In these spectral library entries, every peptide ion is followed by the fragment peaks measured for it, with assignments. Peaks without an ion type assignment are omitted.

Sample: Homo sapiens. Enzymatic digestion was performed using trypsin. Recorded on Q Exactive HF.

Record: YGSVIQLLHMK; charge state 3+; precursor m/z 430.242
136.076 = 100 "immonium Y"
147.113 = 24 "y(1)"
355.236 = 17 "internal IQL"
129.102 = 17 "y(1)-H2O"
641.382 = 14 "y(5)"
752.418 = 14 "y(6)-NH3"
415.213 = 13 "y(3)"
769.442 = 13 "y(6)"
110.071 = 10 "immonium H"
528.298 = 10 "y(4)"
882.532 = 9 "y(7)"
308.126 = 9 "b(3)"
221.093 = 9 "b(2)"
364.235 = 8 "internal LLH"
130.087 = 7 "y(1)-NH3"
193.099 = 7 "a(2)"
278.156 = 7 "y(2)"
290.115 = 7 "b(3)-H2O"
341.218 = 5 "internal VIQ"
389.182 = 4 "b(4)-H2O"
382.190 = 4 "internal LHM"
376.715 = 4 "y(6)-NH3²⁺"
ID confidence: 0.99